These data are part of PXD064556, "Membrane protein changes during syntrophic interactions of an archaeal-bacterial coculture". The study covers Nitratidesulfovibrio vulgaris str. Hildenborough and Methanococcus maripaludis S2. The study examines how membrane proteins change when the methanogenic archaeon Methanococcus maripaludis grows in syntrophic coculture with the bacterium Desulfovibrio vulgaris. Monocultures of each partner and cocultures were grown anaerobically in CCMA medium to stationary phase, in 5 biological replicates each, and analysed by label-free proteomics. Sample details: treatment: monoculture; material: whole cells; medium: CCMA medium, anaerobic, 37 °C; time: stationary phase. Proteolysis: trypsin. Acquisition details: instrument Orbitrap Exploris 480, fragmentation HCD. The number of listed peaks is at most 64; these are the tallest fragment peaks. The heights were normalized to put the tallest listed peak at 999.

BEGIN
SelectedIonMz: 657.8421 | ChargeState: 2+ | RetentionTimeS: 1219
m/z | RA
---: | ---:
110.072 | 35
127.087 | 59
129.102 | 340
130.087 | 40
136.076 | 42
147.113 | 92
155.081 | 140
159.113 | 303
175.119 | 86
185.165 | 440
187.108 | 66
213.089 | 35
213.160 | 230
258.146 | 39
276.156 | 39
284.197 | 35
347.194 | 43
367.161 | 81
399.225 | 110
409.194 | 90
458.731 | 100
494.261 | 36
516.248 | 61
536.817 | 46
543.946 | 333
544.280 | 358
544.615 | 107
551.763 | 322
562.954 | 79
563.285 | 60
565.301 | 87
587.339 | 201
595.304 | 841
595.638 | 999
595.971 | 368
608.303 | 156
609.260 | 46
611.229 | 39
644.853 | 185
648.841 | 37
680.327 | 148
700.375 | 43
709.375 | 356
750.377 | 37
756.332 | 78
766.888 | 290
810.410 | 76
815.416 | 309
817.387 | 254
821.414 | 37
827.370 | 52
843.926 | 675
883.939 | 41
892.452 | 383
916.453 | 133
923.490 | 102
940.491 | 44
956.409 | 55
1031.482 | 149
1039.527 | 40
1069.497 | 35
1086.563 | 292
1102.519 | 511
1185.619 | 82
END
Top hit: VIADVHDAFAEK [near certain]
PTMs: none; Molecular formula: C59H91N15O19; Precursor error: +6.1 ppm; Share of listed intensity explained: 33%; Bond coverage: 11 of 11; Protein match: Pyruvate synthase subunit PorA (porA, Q6LX47); Protein positions: 235-246; Taxon: Methanococcus maripaludis; Stretches of unproven order: none
Annotation: 110.07 imm. H | 129.10 y1-18 | 130.09 y1-17 | 147.11 y1 | 185.17 a2 | 213.16 b2 | 258.15 y2-18 | 276.16 y2 | 284.20 b3 | 347.19 y3 | 399.23 b4 | 409.19 y7(2+) | 458.73 y8(2+) | 494.26 y4 | 516.25 y9(2+) | 551.76 y10(2+) | 565.30 y5 | 608.30 y11(2+) | 648.84 precursor-18(2+) | 680.33 y6 | 750.38 b7 | 817.39 y7 | 821.41 b8 | 916.45 y8 | 1031.48 y9 | 1039.53 b10 | 1102.52 y10